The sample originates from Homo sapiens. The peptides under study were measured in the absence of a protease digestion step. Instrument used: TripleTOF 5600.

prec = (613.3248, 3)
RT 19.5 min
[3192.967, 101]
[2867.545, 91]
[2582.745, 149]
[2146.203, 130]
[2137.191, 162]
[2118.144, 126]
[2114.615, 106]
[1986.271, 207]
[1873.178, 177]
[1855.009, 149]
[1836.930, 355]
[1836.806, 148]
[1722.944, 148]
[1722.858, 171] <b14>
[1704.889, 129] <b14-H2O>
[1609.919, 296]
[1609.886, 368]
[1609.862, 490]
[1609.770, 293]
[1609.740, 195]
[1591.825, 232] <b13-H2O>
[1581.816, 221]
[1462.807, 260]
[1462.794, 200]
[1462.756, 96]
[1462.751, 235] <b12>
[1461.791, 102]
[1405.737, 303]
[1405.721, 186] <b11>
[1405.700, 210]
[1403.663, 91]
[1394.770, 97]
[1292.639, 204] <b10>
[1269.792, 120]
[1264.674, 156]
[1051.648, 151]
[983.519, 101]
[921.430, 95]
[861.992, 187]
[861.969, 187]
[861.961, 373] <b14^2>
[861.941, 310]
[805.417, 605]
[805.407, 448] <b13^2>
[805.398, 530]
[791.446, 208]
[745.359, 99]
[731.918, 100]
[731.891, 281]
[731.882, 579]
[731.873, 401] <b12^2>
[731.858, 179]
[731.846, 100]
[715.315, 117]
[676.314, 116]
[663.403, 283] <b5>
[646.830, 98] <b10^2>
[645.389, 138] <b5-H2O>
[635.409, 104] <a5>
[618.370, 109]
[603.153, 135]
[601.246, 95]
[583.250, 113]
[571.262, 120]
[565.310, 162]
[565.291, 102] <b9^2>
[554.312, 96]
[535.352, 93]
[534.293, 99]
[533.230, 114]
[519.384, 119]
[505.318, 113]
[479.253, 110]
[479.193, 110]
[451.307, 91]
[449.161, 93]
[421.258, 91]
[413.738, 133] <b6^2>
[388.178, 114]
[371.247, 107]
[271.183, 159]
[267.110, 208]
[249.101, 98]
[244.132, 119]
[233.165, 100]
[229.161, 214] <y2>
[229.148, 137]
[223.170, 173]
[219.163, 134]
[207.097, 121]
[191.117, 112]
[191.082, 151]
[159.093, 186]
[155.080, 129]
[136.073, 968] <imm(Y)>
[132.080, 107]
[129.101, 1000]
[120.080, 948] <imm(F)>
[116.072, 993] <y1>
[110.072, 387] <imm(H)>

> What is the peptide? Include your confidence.
RKLQHYTDSYLGFLP, probability 0.98

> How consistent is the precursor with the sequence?
The expected m/z is 613.3247, making the error +0.2 ppm.